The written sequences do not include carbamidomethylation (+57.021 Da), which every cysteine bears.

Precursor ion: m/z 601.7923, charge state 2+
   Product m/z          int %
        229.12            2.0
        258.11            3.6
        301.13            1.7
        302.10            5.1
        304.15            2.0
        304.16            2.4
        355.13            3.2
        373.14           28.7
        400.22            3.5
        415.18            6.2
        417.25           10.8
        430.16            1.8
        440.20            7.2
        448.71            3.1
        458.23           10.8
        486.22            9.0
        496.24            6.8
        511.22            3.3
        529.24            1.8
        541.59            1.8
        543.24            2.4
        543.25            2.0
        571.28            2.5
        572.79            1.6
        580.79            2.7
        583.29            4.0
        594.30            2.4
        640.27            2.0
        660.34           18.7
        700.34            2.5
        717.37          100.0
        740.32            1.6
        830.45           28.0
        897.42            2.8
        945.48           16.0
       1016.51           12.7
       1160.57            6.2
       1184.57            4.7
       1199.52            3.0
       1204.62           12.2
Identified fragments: 304.16 (y_2 +ER), 417.25 (y_3 +L), 660.34 (y_5 +GW), 717.37 (y_6 +G), 830.45 (y_7 +I), 945.48 (y_8 +D), 1016.51 (y_9 +A), 258.11 (b_3 +ADA), 373.14 (b_4 +D), 486.22 (b_5 +I), 543.24 (b_6 +G), 400.22 (y_3-NH3), 700.34 (y_6-NH3), 355.13 (b_4-H2O), 458.23 (a_5), 229.12 (int. DI), 301.13 (int. GGW), 302.10 (int. DAD), 415.18 (int. DADI)
ID: ADADIGGWLER
How sure: 99%
Runners-up: none in contention
PTMs: none; Elemental formula: C52H79N15O18; Calculated monoisotopic mass: 1201.5728 Da; Mass error: -2.2 ppm; Explained intensity: 78%; Bond coverage: 7 of 10; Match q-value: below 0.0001; Protein match: ABC-type multidrug transport system, ATPase component (CCNA_01335, A0A0H3C936); Position in protein: 106-116; Taxon: Caulobacter vibrioides; Residues whose order the peaks leave open: A1-D2, G7-W8, E10-R11

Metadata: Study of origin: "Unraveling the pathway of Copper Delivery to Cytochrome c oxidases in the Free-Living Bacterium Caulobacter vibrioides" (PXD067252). The sample comes from Caulobacter vibrioides NA1000. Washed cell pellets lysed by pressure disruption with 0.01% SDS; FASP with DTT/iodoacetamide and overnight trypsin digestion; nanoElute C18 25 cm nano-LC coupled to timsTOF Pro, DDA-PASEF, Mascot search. The proteins had been digested by trypsin. Source instrument: timsTOF Pro.